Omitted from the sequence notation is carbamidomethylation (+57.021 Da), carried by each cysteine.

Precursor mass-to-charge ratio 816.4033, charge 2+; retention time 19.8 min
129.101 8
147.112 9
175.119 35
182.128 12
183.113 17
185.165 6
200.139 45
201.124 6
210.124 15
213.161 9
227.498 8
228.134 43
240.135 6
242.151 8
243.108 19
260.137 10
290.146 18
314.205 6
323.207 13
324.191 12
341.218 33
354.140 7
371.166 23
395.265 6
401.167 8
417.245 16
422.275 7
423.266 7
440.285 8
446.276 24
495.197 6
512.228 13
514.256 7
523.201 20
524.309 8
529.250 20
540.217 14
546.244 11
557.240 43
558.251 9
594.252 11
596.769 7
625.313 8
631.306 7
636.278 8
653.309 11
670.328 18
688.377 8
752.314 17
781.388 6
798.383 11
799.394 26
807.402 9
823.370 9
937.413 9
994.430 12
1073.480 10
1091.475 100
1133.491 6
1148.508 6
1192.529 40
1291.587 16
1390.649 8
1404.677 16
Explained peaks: y1 +K at 147.112, y5 at 594.252, y7 +GT at 752.314, y8 +A at 823.370, y9 +N at 937.413, y10 +G at 994.430, y11 +P at 1091.475, y11^2+ at 546.244, y12 +T at 1192.529, y12^2+ at 596.769, y13 +V at 1291.587, y14 +L at 1404.677, b2 +QV at 228.134, b3 +L at 341.218, b4 +V at 440.285, y1-18 at 129.101, y11-18 at 1073.480, b2-18 at 210.124, b3-18 at 323.207, b3-17 at 324.191, b4-18 at 422.275, b4-17 at 423.266, b5-17 at 524.309, a2 at 200.139, prec-18^2+ at 807.402, internal VT-18 at 183.113, internal VL-28 at 185.165, internal VT at 201.124, internal VL at 213.161, internal GNA at 243.108, internal LVT at 314.205
Potential peptides:
1) QVLVTPGNAGTACSEK (prob. 0.99)
Formula: C67H114N20O25S
Theoretical neutral mass: 1630.7985 Da
Precursor mass error: -3.9 ppm
Intensity explained: 56%
Bond coverage: 10 of 15
Protein: Trifunctional purine biosynthetic protein adenosine-3 (GART, Q59A32)
Position in protein: 29-44
Observed mass: 1630.792 Da

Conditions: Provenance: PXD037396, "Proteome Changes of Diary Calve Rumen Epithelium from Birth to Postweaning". Sample: Bos taurus. Recorded for this sample: strain: Holstein; material: rumen epithelium. Digestion of the proteins employed trypsin. Setup: Q Exactive HF, HCD.